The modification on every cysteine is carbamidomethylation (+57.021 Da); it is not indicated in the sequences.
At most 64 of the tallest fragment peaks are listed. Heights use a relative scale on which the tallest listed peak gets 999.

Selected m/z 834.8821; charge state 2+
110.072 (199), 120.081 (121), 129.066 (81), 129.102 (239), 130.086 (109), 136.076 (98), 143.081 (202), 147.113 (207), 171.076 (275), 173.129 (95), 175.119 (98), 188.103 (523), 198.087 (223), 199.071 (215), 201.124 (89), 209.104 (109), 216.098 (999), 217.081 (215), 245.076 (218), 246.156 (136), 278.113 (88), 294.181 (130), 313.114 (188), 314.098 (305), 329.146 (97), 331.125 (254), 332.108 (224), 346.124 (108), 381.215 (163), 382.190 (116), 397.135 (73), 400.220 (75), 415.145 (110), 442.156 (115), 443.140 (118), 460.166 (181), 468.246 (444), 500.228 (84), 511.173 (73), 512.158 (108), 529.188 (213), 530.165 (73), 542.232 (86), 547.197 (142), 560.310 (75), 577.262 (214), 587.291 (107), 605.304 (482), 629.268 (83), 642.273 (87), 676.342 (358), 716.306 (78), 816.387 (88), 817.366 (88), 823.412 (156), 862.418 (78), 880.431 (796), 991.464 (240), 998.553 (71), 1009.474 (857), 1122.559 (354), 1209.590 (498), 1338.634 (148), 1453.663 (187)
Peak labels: 110.072 = imm H, 120.081 = imm F, 129.102 = y1-18, 130.086 = y1-17, 147.113 = y1, 173.129 = SI-28 internal, 188.103 = a2, 198.087 = b2-18, 199.071 = b2-17, 201.124 = SI internal, 209.104 = AH internal, 216.098 = b2, 217.081 = TD internal, 245.076 = DE internal, 294.181 = y2, 313.114 = b3-18, 314.098 = b3-17, 331.125 = b3, 332.108 = DES internal, 346.124 = TDE internal, 381.215 = y3, 442.156 = b4-18, 443.140 = b4-17, 460.166 = b4, 468.246 = y4, 529.188 = b5-18, 547.197 = b5, 587.291 = y5-18, 605.304 = y5, 642.273 = b6-18, 676.342 = y6, 823.412 = y7, 862.418 = y8-18, 880.431 = y8, 991.464 = y9-18, 1009.474 = y9, 1122.559 = y10, 1209.590 = y11, 1338.634 = y12, 1453.663 = y13
ID: NTDESIEGFAHSSFK
Match probability: 99%
Other possibilities: none in contention
Theoretical neutral mass: 1667.7427 Da
Error: +4.1 ppm
Intensity explained: 80%
Bond coverage: 13 of 14
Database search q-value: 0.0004
Protein's organism: Saccharomyces cerevisiae
Precursor neutral mass: 1667.750 Da

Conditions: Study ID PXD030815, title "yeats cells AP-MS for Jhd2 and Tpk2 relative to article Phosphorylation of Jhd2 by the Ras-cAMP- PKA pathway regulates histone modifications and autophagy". Organism of origin: Saccharomyces cerevisiae. Conditions of this sample: material: affinity-purified protein complexes from cell lysate; medium: YPD rich medium; time: grown to OD600 1.0; extract: anti-FLAG or IgG bead affinity purification, on-bead trypsin digest. The peptides result from digestion with trypsin. Which instrument and fragmentation? Q Exactive HF and HCD.